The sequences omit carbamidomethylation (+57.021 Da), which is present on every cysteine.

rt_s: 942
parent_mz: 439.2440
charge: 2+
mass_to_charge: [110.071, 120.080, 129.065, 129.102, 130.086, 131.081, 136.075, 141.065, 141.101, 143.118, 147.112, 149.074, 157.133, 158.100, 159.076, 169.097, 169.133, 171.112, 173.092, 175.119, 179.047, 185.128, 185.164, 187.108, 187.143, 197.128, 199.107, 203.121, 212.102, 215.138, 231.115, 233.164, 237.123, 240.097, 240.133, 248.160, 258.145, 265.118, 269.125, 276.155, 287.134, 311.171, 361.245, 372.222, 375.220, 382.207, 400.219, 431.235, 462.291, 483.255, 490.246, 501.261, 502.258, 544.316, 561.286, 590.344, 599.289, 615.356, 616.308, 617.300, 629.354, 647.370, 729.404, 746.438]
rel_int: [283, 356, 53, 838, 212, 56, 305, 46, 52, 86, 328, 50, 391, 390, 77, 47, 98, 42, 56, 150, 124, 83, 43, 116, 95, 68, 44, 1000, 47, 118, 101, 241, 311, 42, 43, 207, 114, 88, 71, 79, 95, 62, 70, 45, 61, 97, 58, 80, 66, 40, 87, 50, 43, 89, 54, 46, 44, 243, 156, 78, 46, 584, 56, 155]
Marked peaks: 147.112 (y1) | 248.160 (y2) | 361.245 (y3) | 462.291 (y4) | 590.344 (y6) | 647.370 (y7) | 746.438 (y8) | 231.115 (b2) | 129.102 (y1-H2O) | 130.086 (y1-NH3) | 629.354 (y7-H2O) | 203.121 (a2) | 287.134 (internal GGAT)
Leading candidate: MVGGATLTK
Assignment confidence: 99%
Alternative assignments: none found
Mods: none; Intensity explained: 40%; Bond coverage: 7 of 8; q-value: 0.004; Measured neutral mass: 876.473 Da

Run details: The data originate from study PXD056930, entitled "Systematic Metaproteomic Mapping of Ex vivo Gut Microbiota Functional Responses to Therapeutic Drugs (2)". Sample conditions: organism: human gut metagenome; material: feces (ex vivo cultured gut microbiota). Peptides were produced with trypsin as the protease. Peptides were fragmented with HCD and the spectra were recorded on Orbitrap Exploris 480.